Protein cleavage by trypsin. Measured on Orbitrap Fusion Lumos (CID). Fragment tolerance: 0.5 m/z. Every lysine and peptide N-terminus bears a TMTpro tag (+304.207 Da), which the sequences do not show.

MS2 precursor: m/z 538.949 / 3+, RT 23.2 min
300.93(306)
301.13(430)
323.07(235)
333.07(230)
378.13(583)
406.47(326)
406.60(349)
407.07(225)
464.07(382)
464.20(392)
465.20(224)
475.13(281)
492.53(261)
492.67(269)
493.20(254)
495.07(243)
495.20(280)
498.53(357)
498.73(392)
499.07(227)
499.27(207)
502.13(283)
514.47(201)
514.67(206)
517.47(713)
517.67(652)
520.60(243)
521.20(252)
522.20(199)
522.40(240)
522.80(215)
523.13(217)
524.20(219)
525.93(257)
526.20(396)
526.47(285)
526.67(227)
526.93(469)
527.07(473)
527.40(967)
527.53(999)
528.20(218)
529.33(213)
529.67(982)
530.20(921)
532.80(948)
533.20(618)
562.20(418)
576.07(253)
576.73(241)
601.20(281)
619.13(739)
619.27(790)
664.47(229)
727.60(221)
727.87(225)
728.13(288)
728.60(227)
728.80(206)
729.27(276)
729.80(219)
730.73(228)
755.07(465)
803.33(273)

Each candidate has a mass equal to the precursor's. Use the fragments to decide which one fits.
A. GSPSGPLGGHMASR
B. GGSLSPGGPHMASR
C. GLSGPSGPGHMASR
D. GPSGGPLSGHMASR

The answer is C. Ion matches (b and y): 5 for A, 11 for B, 14 for C and 5 for D.

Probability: 99%
Interpreted peaks:
ion	m/z
y3	333.07
y7++	378.13
y8++	406.60
y4	464.20
b2	475.13
y10++	498.73
y11++	527.53
p-H2O+++	532.80
b3	562.20
y5	601.20
b4	619.27
y7	755.07
b6	803.33